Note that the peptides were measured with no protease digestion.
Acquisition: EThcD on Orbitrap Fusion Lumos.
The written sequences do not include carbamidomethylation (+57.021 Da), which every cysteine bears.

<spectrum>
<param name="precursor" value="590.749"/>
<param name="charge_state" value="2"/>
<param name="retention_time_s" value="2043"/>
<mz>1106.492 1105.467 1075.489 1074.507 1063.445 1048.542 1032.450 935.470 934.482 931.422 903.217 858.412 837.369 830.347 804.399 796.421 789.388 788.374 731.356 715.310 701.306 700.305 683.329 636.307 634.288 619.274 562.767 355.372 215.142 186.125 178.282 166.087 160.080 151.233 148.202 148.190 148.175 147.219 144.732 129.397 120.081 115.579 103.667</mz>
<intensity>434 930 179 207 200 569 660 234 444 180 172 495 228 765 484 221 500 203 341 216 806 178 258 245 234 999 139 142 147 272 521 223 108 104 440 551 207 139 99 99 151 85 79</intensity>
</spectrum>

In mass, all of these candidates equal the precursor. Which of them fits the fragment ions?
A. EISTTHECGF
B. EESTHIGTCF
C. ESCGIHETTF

C; ESCGIHETTF. Match counts for b, y, c and z ions: 2 for A, 2 for B and 8 for C.

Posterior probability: 0.99
Peak identities: 166.09 -> y1 | 634.29 -> y5 | 804.40 -> y7 | 731.36 -> z6 | 788.37 -> z7 | 701.31 -> c6 | 830.35 -> c7 | 1032.45 -> c9 | 619.27 -> z5+H | 789.39 -> z7+H | 700.31 -> c6-H | 120.08 -> immonium F